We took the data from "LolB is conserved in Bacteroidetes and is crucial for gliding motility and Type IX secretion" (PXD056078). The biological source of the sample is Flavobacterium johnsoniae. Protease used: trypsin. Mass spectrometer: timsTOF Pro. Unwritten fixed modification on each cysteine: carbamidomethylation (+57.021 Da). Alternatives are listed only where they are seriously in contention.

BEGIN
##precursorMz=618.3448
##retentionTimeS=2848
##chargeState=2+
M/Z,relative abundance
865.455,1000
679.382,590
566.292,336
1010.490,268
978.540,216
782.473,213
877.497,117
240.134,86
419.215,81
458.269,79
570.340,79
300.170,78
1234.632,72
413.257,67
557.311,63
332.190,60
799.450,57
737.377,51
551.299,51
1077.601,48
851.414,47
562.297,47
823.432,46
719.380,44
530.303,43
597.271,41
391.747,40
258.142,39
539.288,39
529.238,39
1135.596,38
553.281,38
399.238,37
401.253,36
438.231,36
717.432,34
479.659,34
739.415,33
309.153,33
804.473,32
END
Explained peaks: y3 +GQK (332.190) | y5 +FS (566.292) | y6 +I (679.382) | y7 +W (865.455) | y8 +I (978.540) | y9 +V (1077.601) | b3 +ASV (258.142) | b5 +IW (557.311) | y9-H2O 2+ (530.303) | b3-H2O (240.134) | b5-H2O (539.288) | b7-H2O (799.450) | IW internal (300.170) | VIW internal (399.238) | IWI internal (413.257)
Peptide call: ASVIWIFSGQK
Certainty: very strong
PTMs: none; Elemental formula: C59H90N14O15; Calculated mass: 1234.6710 Da; Precursor mass error: +3.3 ppm; Share of listed intensity explained: 63%; From protein: ATP-binding protein (Fjoh_3012, A5FFI7); Residues: 584-594; Species: Flavobacterium johnsoniae; Residues whose order the peaks leave open: A1-S2, F7-S8, G9-K11